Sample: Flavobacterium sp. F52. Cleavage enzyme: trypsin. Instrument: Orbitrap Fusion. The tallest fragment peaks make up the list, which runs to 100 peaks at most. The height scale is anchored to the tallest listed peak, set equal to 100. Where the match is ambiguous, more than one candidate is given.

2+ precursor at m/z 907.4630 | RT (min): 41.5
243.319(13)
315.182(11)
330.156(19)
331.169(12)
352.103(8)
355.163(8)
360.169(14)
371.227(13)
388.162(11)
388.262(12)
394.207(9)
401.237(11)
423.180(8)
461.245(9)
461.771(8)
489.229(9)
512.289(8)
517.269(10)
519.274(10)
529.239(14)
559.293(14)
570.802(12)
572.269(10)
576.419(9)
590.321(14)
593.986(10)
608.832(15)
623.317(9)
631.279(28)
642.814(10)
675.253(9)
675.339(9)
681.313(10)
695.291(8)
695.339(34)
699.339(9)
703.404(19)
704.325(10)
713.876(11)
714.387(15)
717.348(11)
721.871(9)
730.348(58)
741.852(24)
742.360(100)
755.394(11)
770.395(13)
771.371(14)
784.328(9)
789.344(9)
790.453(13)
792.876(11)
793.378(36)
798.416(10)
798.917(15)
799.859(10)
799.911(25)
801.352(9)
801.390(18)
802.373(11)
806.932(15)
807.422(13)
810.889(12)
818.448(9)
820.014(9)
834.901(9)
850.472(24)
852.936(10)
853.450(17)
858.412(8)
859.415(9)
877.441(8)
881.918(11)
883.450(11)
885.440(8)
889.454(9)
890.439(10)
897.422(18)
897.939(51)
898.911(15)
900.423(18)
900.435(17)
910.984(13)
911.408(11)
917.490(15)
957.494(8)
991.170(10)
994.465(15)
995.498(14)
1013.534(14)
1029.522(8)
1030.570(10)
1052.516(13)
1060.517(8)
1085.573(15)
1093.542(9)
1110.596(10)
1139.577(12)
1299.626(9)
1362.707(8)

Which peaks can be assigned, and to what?
590.321 is y5 | 703.404 is y6 | 850.472 is y7 | 1013.534 is y8 | 713.876 is y12^2 | 388.162 is b4 | 631.279 is b6 | 730.348 is b7 | 801.390 is b8 | 798.416 is y13-NH3^2 | 798.917 is y13-NH3^2+i

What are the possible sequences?
GGSWKDVAYFLQVSTR
Confidence: 99%